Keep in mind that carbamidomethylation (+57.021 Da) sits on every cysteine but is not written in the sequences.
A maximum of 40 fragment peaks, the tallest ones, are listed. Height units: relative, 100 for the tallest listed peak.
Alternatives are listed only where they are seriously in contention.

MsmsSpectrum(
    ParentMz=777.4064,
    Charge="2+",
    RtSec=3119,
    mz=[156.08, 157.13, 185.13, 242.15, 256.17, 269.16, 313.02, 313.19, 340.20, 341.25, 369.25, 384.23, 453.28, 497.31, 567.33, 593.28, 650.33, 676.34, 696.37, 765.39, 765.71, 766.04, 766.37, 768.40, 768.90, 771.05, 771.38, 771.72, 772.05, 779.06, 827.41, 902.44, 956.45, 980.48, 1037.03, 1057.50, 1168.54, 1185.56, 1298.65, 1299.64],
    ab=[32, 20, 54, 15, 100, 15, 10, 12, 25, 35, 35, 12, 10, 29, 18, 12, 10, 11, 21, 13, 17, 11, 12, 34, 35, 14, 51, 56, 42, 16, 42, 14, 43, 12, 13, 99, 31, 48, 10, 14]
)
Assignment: LAALQTEMENLALH
Confidence in the match: 99%
Close rivals: none found
Mods: none | Elemental formula: C67H112N18O22S | Monoisotopic mass: 1552.7919 Da | Share of listed intensity explained: 72% | Bond coverage: 12 of 13 | Organism: Homo sapiens | Measured neutral mass: 1552.798 Da | Residues the ladder does not order: L1-A2
Ion assignments:
156.08  y1
157.13  a2
185.13  b2
242.15  LQ internal
256.17  b3
269.16  y2
313.19  ALQ internal
340.20  y3
341.25  a4
369.25  b4
384.23  AALQ internal
453.28  y4
497.31  b5
567.33  y5
593.28  y10 2+
676.34  y12-H2O 2+
696.37  y6
768.40  p-H2O 2+
768.90  p-NH3 2+
827.41  y7
956.45  y8
1057.50  y9
1168.54  y10-NH3
1185.56  y10
1298.65  y11

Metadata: Taxon: Homo sapiens. Fragmentation used: HCD.